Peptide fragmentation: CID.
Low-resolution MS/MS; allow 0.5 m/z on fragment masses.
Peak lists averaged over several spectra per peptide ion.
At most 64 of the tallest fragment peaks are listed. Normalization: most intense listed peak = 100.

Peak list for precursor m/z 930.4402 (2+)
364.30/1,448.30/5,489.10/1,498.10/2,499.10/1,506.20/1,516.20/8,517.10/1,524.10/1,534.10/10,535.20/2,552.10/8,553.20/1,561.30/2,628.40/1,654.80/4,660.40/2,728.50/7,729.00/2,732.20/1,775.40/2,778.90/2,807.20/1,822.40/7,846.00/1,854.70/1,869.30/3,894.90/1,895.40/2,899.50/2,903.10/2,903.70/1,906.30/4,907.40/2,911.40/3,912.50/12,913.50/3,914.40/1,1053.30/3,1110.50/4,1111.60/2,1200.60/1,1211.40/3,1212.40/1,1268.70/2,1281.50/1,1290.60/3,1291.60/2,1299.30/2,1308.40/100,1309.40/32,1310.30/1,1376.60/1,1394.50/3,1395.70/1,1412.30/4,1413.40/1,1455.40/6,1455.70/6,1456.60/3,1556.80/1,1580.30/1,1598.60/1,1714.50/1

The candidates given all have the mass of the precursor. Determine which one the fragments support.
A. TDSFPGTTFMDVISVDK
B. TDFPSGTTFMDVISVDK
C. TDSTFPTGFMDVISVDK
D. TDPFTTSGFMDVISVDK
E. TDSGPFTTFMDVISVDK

Answer C: TDSTFPTGFMDVISVDK. For the b and y ions, the match counts are 15 for A, 14 for B, 21 for C, 13 for D and 15 for E.

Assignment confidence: very strong, 99%
Ion assignments: 1308.40 = y12, 1309.40 = y12 13C, 534.10 = b5-H2O, 552.10 = b5, 728.50 = y13^2+, 822.40 = y15^2+, 1455.40 = y13, 448.30 = y4, 1412.30 = b13, 1110.50 = y10, 906.30 = y8, 654.80 = y12^2+, 1053.30 = y9, 1394.50 = b13-H2O, 1211.40 = y11, 1290.60 = y12-H2O, 561.30 = y5, 775.40 = y7, 535.20 = b5-H2O 13C, 1111.60 = y10 13C, 907.40 = y8 13C, 1291.60 = y12-H2O 13C, 553.20 = b5 13C, 1413.40 = b13 13C, 1212.40 = y11 13C, 1395.70 = b13-H2O 13C